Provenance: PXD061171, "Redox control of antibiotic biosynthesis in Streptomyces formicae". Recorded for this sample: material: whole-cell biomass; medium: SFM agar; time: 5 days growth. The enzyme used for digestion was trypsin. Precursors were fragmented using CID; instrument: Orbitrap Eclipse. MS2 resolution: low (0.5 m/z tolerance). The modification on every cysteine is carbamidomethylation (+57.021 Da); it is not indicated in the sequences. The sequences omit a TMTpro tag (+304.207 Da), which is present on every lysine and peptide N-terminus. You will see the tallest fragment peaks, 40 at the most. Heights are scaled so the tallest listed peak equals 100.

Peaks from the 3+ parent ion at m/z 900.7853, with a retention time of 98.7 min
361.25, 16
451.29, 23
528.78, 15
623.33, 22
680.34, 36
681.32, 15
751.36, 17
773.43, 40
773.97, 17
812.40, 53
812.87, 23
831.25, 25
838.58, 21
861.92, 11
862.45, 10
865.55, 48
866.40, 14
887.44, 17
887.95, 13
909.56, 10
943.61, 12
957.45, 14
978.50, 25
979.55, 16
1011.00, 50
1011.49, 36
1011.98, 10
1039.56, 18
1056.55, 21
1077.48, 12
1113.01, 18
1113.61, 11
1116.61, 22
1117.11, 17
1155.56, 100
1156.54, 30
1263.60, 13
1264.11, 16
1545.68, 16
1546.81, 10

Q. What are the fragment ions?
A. y2 +WR 361.25 | y4 +FD 623.33 | y5 +G 680.34 | y6 +A 751.36 | y7 +N 865.55 | y8 +L 978.50 | y9 +V 1077.48 | y14 1545.68 | y14(2+) 773.43 | b5 957.45 | b6 +V 1056.55 | b6(2+) 528.78 | b7 +V 1155.56 | b12(2+) 812.40 | b13(2+) +V 861.92 | b16(2+) +LNA 1011.00 | b18(2+) +GF 1113.01 | b20(2+) +DW 1264.11 | b14-H2O(2+) 909.56 | b17(2+) or b6-NH3 1039.56 | y5+i 681.32 | y7+i 866.40 | y8+i 979.55 | b7+i 1156.54 | y14+i 1546.81

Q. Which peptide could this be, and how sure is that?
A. EM[Oxidation]NFDVVPVSNAVLNAGFDWR (secure)

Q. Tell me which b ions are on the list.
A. b5, b6, b7, b12, b13, b16, b18 and b20.

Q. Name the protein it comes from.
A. Peptidase M14 domain-containing protein (KY5_2482, A0A291Q6T9), residues 670 to 690.

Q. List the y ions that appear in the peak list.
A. y2, y4, y5, y6, y7, y8, y9 and y14.